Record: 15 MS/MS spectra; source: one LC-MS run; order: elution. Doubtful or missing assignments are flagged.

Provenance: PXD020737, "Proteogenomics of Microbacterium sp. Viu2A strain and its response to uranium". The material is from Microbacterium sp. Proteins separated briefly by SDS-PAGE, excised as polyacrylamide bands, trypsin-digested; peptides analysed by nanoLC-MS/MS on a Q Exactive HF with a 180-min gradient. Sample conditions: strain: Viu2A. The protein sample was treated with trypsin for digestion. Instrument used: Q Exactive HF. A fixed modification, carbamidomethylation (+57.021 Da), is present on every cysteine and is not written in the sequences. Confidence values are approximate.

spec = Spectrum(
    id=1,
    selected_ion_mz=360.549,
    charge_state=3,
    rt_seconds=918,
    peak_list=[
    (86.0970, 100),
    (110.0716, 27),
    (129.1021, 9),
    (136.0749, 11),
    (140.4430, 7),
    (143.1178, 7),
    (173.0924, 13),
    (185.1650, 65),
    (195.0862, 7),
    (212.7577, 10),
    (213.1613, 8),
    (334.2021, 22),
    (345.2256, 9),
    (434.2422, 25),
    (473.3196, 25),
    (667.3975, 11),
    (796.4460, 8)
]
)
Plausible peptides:
  LVAEGHLGRK (confidence 90%)
Explained intensity: 85%
Assigned peaks:
* 86.10 = immonium L/I
* 110.07 = immonium H
* 129.10 = y1-H2O
* 185.17 = a2
* 195.09 = int(GH)
* 213.16 = b2
* 334.20 = y6^2
* 434.24 = y8^2
* 473.32 = y4
* 667.40 = y6
* 796.45 = y7

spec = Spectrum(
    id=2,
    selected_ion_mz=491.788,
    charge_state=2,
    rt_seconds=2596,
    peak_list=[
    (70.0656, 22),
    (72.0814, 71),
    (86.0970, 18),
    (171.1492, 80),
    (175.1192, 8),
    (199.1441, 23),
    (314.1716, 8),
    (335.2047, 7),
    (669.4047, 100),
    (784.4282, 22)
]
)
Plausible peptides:
  VVDPQVGLR (confidence 90%)
Explained intensity: 100%
Assigned peaks:
* 70.07 = immonium P
* 72.08 = immonium V
* 86.10 = immonium L/I
* 171.15 = a2
* 175.12 = y1
* 199.14 = b2
* 314.17 = b3
* 335.20 = y6^2
* 669.40 = y6
* 784.43 = y7

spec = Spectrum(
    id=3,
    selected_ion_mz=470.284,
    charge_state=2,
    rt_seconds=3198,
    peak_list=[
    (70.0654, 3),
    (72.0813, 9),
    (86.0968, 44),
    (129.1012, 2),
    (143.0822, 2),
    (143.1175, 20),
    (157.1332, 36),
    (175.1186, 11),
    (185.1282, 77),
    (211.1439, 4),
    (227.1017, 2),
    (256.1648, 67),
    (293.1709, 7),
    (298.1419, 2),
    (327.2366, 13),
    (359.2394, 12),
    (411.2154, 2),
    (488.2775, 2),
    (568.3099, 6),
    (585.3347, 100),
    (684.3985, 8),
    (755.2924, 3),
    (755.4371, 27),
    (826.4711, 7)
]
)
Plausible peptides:
  LAAVPEALR (confidence 99%)
Explained intensity: 90%
Assigned peaks:
* 70.07 = immonium P
* 72.08 = immonium V
* 86.10 = immonium L/I
* 143.08 = int(AA)
* 157.13 = a2
* 175.12 = y1
* 185.13 = b2
* 227.10 = int(PE)
* 256.16 = b3
* 293.17 = y5^2
* 359.24 = y3
* 488.28 = y4
* 568.31 = y5-NH3
* 585.33 = y5
* 684.40 = y6
* 755.44 = y7
* 826.47 = y8

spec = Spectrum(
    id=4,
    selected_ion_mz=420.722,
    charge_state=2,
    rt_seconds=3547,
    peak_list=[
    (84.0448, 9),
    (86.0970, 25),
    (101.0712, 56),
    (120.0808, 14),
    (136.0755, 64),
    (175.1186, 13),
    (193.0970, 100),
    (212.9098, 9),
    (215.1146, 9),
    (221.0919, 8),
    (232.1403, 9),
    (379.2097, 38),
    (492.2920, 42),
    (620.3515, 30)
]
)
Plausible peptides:
  GYQLFGR (confidence 99%)
Explained intensity: 98%
Assigned peaks:
* 84.04 = immonium Q-NH3
* 86.10 = immonium L/I
* 101.07 = immonium Q
* 120.08 = immonium F
* 136.08 = immonium Y
* 175.12 = y1
* 193.10 = a2
* 215.11 = y2-NH3
* 221.09 = b2
* 232.14 = y2
* 379.21 = y3
* 492.29 = y4
* 620.35 = y5

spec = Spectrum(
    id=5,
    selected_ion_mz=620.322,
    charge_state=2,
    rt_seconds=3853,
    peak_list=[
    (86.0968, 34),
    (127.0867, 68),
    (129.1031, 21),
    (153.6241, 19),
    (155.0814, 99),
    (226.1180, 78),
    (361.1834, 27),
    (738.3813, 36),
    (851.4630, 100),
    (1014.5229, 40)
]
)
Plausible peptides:
  GPAYIEAVTYR (confidence 90%)
Explained intensity: 92%
Assigned peaks:
* 86.10 = immonium L/I
* 127.09 = a2
* 155.08 = b2
* 226.12 = b3
* 361.18 = y6-NH3^2
* 738.38 = y6
* 851.46 = y7
* 1014.52 = y8

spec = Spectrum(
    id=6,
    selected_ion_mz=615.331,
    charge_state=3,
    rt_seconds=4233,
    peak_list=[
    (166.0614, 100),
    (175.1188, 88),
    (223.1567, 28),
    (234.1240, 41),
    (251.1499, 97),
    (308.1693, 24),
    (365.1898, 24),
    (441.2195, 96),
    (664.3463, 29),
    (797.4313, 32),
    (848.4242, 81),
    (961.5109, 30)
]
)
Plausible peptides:
  IHGGLLADLRLEDHER (confidence 90%)
Explained intensity: 58%
Assigned peaks:
* 175.12 = y1
* 223.16 = a2
* 251.15 = b2
* 308.17 = b3
* 365.19 = b4
* 441.22 = y3
* 797.43 = y14^2

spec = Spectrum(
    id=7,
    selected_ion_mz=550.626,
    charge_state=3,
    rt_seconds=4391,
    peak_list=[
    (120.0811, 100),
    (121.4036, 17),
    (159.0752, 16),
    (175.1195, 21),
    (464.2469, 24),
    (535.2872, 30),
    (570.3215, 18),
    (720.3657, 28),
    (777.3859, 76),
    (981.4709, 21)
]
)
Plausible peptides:
  TGAAGVLVGFGGGAASTTR (confidence 90%)
Explained intensity: 95%
Assigned peaks:
* 120.08 = immonium F
* 159.08 = b2
* 175.12 = y1
* 464.25 = y4
* 535.29 = y5
* 570.32 = b7
* 720.37 = y8
* 777.39 = y9
* 981.47 = y11

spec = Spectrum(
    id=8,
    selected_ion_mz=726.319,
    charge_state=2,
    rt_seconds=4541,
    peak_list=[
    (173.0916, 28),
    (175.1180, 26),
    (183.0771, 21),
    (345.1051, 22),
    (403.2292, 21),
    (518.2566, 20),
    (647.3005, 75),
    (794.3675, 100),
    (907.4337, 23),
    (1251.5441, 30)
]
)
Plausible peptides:
  EAGGDDLFEDVER (confidence 99%)
Explained intensity: 94%
Assigned peaks:
* 173.09 = a2
* 175.12 = y1
* 183.08 = b2-H2O
* 345.11 = int(GGDD)
* 403.23 = y3
* 518.26 = y4
* 647.30 = y5
* 794.37 = y6
* 1251.54 = y11

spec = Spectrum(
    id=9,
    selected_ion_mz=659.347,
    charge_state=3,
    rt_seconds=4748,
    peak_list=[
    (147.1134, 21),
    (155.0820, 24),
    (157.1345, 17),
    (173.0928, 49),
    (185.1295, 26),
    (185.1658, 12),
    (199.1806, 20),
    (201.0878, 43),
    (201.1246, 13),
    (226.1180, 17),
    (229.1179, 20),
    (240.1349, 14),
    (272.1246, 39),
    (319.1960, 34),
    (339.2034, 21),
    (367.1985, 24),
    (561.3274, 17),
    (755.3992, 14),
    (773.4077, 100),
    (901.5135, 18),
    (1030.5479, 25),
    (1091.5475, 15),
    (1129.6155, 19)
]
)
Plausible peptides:
  EAALVESFVEKPDLETAK (confidence 99%)
Explained intensity: 77%
Assigned peaks:
* 147.11 = y1
* 157.13 = int(AL-CO)
* 173.09 = a2
* 185.13 = int(AL)
* 201.09 = b2
* 201.12 = y2-NH3
* 229.12 = int(VE)
* 272.12 = b3
* 319.20 = y3
* 367.20 = b4-H2O
* 561.33 = y5
* 755.40 = y7-H2O
* 773.41 = y7
* 1030.55 = y9
* 1129.62 = y10

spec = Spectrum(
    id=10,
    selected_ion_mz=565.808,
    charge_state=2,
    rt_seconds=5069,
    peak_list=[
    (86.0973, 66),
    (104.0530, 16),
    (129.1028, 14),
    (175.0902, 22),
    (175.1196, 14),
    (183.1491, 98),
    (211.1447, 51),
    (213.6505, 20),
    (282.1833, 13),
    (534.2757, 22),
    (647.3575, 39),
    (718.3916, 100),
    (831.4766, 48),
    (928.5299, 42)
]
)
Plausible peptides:
  MAPLALEMVR (confidence 99%)
Explained intensity: 94%
Assigned peaks:
* 86.10 = immonium L/I
* 104.05 = immonium M
* 175.09 = a2
* 175.12 = y1
* 183.15 = int(PL-CO)
* 211.14 = int(PL)
* 282.18 = int(APL)
* 534.28 = y4
* 647.36 = y5
* 718.39 = y6
* 831.48 = y7
* 928.53 = y8

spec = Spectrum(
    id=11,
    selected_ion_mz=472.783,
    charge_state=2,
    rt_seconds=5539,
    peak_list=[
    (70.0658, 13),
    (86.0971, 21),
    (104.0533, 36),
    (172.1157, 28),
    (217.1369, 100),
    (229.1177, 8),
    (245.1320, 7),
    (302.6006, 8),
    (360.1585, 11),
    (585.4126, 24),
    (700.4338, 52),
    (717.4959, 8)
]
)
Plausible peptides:
  MIDLALLR (confidence 90%)
Explained intensity: 82%
Assigned peaks:
* 86.10 = immonium L/I
* 104.05 = immonium M
* 217.14 = a2
* 229.12 = int(ID)
* 245.13 = b2
* 360.16 = b3
* 585.41 = y5
* 700.43 = y6

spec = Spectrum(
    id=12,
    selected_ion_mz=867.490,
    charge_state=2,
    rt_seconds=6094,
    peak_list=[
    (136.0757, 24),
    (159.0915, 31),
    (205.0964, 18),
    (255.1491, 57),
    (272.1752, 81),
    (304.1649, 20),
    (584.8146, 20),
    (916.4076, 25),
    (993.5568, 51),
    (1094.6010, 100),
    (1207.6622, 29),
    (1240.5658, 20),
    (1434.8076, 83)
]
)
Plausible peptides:
  WLGGLLTNFQTISKR (confidence 90%)
Explained intensity: 67%
Assigned peaks:
* 159.09 = immonium W
* 272.18 = a2
* 993.56 = y8
* 1094.60 = y9
* 1207.66 = y10
* 1434.81 = y13

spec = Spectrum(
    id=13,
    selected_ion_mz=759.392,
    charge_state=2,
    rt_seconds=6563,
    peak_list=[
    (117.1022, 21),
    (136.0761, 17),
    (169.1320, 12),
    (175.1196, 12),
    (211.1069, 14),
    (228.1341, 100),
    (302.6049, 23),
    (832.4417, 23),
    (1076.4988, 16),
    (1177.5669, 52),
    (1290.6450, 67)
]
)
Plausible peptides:
  VQLTEDAWTWLR (confidence 90%)
Explained intensity: 79%
Assigned peaks:
* 175.12 = y1
* 211.11 = b2-NH3
* 228.13 = b2
* 832.44 = y6
* 1076.50 = y8
* 1177.57 = y9
* 1290.65 = y10

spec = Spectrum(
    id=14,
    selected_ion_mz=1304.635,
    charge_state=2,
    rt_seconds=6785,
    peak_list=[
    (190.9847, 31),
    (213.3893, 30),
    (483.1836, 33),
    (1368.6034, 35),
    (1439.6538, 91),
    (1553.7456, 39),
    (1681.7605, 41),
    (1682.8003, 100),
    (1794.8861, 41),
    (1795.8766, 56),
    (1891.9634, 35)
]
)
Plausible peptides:
  EQDGAVTLIELACETDFVAKNER (confidence 60%)
Assigned peaks:
* 483.18 = b5-H2O
* 1368.60 = y11
* 1439.65 = y12
* 1681.76 = y14
* 1794.89 = y15
* 1795.88 = y15 M+1

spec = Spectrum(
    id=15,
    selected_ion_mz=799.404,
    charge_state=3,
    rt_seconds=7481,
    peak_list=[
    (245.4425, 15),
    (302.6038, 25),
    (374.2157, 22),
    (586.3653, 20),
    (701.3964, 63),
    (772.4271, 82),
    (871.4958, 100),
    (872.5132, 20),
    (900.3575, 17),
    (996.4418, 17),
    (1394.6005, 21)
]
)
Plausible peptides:
  LTVHDLSEDDAESLVADLVAAGR (confidence 30%)
  LTVHDLSDDEAESLVADLVAAGR (confidence 30%)
Assigned peaks (best match):
* 374.22 = y4
* 586.37 = y6
* 701.40 = y7
* 772.43 = y8
* 871.50 = y9
* 1394.60 = b13-H2O